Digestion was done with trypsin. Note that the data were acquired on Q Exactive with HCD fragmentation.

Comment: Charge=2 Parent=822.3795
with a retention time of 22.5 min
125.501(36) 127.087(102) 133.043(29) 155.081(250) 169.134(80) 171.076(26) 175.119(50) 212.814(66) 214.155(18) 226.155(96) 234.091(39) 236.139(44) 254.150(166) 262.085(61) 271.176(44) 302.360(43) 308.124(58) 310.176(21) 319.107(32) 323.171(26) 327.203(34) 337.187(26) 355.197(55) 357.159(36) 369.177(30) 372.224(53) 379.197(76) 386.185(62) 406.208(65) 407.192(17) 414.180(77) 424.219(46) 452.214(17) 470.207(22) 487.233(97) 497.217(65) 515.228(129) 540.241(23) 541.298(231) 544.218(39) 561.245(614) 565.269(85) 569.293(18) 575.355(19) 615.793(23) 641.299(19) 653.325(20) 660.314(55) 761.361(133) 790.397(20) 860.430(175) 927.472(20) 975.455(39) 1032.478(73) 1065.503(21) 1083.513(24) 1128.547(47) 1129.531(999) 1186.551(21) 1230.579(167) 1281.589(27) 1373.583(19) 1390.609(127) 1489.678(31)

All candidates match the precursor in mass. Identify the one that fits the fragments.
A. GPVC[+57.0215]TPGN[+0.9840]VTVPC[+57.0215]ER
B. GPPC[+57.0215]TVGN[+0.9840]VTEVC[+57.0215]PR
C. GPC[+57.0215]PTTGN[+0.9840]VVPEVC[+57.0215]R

The peptide is GPVC[+57.0215]TPGN[+0.9840]VTVPC[+57.0215]ER (A). Matches among the b and y ions: 18 for A, 8 for B and 5 for C.

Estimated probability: 0.99
Fragment ions:
* 127.087 = a2
* 133.043 = imm. C(cam)
* 155.081 = b2
* 175.119 = y1
* 226.155 = a3
* 234.091 = int. C[+57.0215]T-28
* 236.139 = b3-18
* 254.150 = b3
* 262.085 = int. C[+57.0215]T
* 357.159 = int. PVC[+57.0215]
* 369.177 = int. PGN[+0.9840]V
* 386.185 = a4
* 414.180 = b4
* 487.233 = a5
* 497.217 = b5-18
* 515.228 = b5
* 544.218 = y4-17
* 561.245 = y4
* 565.269 = y10(2+)
* 569.293 = int. PGN[+0.9840]VTV
* 615.793 = y11(2+)
* 660.314 = y5
* 761.361 = y6
* 860.430 = y7
* 975.455 = y8
* 1032.478 = y9
* 1065.503 = b11-18
* 1083.513 = b11
* 1129.531 = y10
* 1230.579 = y11
* 1373.583 = y12-17
* 1390.609 = y12
* 1489.678 = y13